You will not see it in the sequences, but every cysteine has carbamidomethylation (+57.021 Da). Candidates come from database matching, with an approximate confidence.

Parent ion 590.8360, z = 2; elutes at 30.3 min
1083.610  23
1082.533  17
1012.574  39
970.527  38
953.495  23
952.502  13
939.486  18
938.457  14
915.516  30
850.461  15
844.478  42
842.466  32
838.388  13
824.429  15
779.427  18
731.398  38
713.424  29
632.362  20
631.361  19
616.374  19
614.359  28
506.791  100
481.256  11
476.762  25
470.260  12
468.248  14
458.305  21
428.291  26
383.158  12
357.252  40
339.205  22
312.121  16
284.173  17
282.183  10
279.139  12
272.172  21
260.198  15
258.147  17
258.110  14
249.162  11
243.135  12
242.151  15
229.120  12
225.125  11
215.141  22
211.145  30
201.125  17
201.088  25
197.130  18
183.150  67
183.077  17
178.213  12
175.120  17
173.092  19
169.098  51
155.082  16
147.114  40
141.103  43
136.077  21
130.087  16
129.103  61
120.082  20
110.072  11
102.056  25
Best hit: LQPEVGEAPLK
Match probability: 0.99
Mods: none
Elemental formula: C53H89N13O17
Calculated mass: 1179.6499 Da
Error: +6.4 ppm
Explained intensity: 28%
Bonds covered: 8 of 10
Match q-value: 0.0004
Cleavage: one end was not made by the enzyme
Residues whose order the peaks leave open: L1-Q2, G6-E7
Annotated peaks: y1 (147.114), y2 (260.198), y3 (357.252), y4 (428.291), y6 (614.359), y7 (713.424), y8 (842.466), y9++ (470.260), b2 (242.151), b3 (339.205), b4 (468.248), b8 (824.429), y1-H2O (129.103), y1-NH3 (130.087), b2-NH3 (225.125), int GEA (258.110), int APL (282.183), imm E (102.056)

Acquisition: Experimental condition: run type: standard; material: synthetic tryptic peptide pool. Peptides were fragmented with HCD and the spectra were recorded on Orbitrap Fusion ETD. No biological sample was used; the peptides were synthesised.